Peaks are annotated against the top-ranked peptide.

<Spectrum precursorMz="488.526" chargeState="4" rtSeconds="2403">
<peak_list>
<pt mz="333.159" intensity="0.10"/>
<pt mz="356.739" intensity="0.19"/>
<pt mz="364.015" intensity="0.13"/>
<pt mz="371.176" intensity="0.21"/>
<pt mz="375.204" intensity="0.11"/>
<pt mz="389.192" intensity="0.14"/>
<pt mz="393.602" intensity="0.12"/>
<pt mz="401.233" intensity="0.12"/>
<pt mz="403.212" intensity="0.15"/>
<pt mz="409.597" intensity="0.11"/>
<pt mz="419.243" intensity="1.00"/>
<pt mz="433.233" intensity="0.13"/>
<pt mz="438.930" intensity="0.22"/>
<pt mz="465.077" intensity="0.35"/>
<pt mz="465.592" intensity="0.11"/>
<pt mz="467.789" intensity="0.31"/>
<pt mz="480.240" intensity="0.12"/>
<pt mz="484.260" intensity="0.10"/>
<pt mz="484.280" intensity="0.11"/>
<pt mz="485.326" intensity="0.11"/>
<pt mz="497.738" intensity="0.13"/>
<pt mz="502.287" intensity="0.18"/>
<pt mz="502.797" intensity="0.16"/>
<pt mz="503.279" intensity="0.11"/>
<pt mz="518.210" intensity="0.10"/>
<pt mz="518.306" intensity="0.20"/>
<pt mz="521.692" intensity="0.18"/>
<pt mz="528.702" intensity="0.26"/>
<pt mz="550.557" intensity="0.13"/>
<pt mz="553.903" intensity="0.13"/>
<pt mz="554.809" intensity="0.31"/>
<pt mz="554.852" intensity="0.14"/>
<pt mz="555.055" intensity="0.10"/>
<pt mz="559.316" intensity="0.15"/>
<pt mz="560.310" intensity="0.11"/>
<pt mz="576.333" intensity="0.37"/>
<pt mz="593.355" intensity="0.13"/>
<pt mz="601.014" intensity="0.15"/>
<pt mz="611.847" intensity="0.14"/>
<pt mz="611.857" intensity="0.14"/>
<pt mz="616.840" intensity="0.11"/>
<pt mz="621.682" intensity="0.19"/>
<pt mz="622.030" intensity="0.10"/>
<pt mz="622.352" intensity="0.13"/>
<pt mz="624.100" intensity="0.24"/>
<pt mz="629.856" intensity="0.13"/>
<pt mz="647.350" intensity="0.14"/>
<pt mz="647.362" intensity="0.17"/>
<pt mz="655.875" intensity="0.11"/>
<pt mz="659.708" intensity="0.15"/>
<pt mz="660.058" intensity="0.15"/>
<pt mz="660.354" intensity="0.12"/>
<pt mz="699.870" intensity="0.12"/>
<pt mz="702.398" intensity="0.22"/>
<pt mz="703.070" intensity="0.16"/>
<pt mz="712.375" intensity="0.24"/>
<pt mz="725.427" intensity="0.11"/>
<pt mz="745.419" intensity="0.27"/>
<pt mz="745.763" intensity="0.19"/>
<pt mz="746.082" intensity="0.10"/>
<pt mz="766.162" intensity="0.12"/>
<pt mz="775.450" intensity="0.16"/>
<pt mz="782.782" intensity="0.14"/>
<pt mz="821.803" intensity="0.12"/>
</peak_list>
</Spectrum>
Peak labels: y3 419.243, y4 518.306, y5 647.350, y6 775.450, y8²⁺ 502.797, y9²⁺ 576.333, y10²⁺ 611.847, y12²⁺ 725.427, y15³⁺ 593.355, b3 389.192, y3-H2O 401.233, y11-NH3²⁺ 660.354, b3-H2O 371.176, b6-NH3 712.375, prec-NH3⁴⁺ 484.260, internal NAF 333.159
Assignment: (+42.01)-MKSLLNAFTKKEVPFR
Estimated confidence: 0.99
Modified residues: acetylation on the N-terminus
Calculated mass: 1950.0761 Da
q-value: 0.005
Taxon: Mus musculus
Measured neutral mass: 1950.075 Da

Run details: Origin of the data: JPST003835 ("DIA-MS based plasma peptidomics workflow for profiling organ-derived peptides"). Sample source (organism): Mus musculus. Conditions of this sample: material: cerebellum; extract: endogenous peptide extract. Measurement was carried out with no protease digestion. Acquired on timsTOF HT.